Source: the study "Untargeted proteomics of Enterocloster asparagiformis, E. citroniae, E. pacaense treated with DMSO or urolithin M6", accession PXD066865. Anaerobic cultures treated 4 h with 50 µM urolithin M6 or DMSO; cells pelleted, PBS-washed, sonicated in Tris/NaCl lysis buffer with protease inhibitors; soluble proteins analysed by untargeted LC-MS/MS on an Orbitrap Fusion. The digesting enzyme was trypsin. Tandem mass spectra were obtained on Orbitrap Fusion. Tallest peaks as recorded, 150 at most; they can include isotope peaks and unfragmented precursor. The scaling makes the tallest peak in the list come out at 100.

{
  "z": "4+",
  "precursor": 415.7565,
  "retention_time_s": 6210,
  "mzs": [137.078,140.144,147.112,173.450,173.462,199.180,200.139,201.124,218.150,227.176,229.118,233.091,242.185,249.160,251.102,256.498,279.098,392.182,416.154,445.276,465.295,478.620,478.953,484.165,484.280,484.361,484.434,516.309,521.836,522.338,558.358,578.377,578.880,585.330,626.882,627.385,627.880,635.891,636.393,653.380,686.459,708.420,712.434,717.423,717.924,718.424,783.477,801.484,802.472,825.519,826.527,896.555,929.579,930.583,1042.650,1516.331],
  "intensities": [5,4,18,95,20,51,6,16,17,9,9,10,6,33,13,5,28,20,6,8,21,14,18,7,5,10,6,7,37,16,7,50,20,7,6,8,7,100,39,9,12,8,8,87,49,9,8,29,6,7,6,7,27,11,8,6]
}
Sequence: IIYDLLKDKLNIAK
Confidence in the match: 99%
Mods: none; Error: -0.1 ppm; Explained intensity: 74%; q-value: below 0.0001; Protein match: 6-carboxy-5,6,7,8-tetrahydropterin synthase (ABID13_001139, A0ABV2FTZ8); Species: Enterocloster citroniae; Residues the ladder does not order: N11-I12
Peaks accounted for:
| m/z | ion |
|---|---|
| 635.89 | y11^2+ |
| 717.42 | y12^2+ |
| 199.18 | a2 |
| 578.38 | y10^2+ |
| 717.92 | y12^2+ M+1 |
| 636.39 | y11^2+ M+1 |
| 521.84 | y9^2+ |
| 801.48 | y7 |
| 279.10 | YD internal |
| 929.58 | y8 |
| 465.30 | y8^2+ |
| 392.18 | IYD internal |
| 578.88 | y10^2+ M+1 |
| 147.11 | y1 |
| 478.95 | y12^3+ M+1 |
| 218.15 | y2 |
| 522.34 | y9^2+ M+1 |
| 201.12 | y2-NH3 |
| 478.62 | y12^3+ |
| 251.10 | YD-CO internal |
| 686.46 | y6 |
| 930.58 | y8 M+1 |
| 718.42 | y12^2+ M+2 |
| 227.18 | b2 |
| 229.12 | DL internal |
| 627.39 | y11-H2O^2+ M+1 |
| 783.48 | y7-H2O |
| 708.42 | y12-H2O^2+ |
| 445.28 | y4 |
| 558.36 | y5 |
| 516.31 | y13^3+ |
| 626.88 | y11-H2O^2+ |
| 242.19 | LK internal |
| 200.14 | y2-H2O |